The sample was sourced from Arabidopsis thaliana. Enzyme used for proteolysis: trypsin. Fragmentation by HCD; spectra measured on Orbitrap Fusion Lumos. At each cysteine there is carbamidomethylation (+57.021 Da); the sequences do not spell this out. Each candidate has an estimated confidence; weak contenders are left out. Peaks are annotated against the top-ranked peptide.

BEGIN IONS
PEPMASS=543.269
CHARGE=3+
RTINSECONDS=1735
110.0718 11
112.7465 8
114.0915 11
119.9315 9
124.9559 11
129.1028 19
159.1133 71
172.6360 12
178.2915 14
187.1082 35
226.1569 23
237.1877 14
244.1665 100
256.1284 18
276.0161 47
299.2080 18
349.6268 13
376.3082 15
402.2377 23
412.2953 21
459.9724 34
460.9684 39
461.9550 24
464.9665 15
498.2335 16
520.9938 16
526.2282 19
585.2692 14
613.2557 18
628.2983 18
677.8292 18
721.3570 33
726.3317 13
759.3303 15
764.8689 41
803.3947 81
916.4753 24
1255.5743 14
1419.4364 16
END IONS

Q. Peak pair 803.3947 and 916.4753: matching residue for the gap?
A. Subtraction gives 113.0806, which matches the residue mass of leucine or isoleucine (L/I) (113.0841).

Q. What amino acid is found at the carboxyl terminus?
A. Lysine (K).

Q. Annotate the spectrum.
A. y2 = 244.1665, y8 = 803.3947, a2 = 159.1133, y15++ = 764.8689, b2 = 187.1082, y14++ = 721.3570, y9 = 916.4753, y2-H2O = 226.1569, y4 = 402.2377, y1-H2O = 129.1028, b3-H2O = 256.1284, y12++ = 628.2983, y13++ = 677.8292, y12 = 1255.5743, immonium H = 110.0718

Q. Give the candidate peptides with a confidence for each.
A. VSSVSDHIGTQDSAPK
Confidence: high

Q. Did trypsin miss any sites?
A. None were missed.

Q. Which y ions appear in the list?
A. y2, y4, y8, y9, y12, y13, y14 and y15.